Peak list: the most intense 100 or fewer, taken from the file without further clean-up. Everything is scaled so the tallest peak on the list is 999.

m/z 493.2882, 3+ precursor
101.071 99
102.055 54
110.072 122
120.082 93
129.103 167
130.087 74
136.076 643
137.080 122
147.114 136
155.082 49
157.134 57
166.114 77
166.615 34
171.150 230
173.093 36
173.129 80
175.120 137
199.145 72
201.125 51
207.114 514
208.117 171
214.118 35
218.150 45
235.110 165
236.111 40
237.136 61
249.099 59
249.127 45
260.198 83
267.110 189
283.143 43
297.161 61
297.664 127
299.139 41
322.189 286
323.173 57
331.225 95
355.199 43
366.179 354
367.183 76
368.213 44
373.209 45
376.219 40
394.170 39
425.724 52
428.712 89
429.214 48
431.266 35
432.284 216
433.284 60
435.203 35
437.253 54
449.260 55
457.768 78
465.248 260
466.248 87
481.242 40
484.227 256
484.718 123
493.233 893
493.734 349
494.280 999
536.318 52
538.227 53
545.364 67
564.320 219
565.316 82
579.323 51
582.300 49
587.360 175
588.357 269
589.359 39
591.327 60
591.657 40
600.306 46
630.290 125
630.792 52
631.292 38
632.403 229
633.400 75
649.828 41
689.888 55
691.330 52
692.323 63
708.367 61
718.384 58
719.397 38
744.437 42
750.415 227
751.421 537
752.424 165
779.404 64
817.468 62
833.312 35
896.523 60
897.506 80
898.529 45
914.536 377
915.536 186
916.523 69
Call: VVEHVPGQSITAIK - confident
PTMs: none; Formula: C66H112N18O20; Explained intensity: 32%; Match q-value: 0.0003; Residues the ladder does not order: E3-H4, T11-A12
Annotated peaks: 101.071 [imm. Q], 102.055 [imm. E], 110.072 [imm. H], 129.103 [y1-H2O], 130.087 [y1-NH3], 147.114 [y1], 171.150 [a2], 199.145 [b2], 260.198 [y2], 283.143 [internal PGQ], 322.189 [b6-H2O²⁺], 366.179 [internal VEH], 367.183 [internal VEH 13C], 373.209 [internal SITA], 432.284 [y4], 433.284 [y4 13C], 437.253 [a4], 449.260 [y9-NH3²⁺], 457.768 [y9²⁺], 465.248 [b4], 466.248 [b4 13C], 536.318 [a5], 545.364 [y5], 564.320 [b5], 565.316 [b11-H2O²⁺], 632.403 [y6], 689.888 [y13²⁺], 718.384 [b7], 817.468 [y8], 896.523 [y9-H2O], 897.506 [y9-NH3], 914.536 [y9], 915.536 [y9 13C]

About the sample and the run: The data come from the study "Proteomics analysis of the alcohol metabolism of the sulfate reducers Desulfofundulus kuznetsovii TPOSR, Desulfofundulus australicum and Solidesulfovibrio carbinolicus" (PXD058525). Sample details: material: cells; genotype: wild type; treatment: electron donor: methanol; dose: 20 mM; medium: sulfate basal medium with cobalt and vitamin B12; time: mid-exponential phase. The sample was digested using trypsin. Note that the data were acquired on Orbitrap Exploris 480 with HCD fragmentation.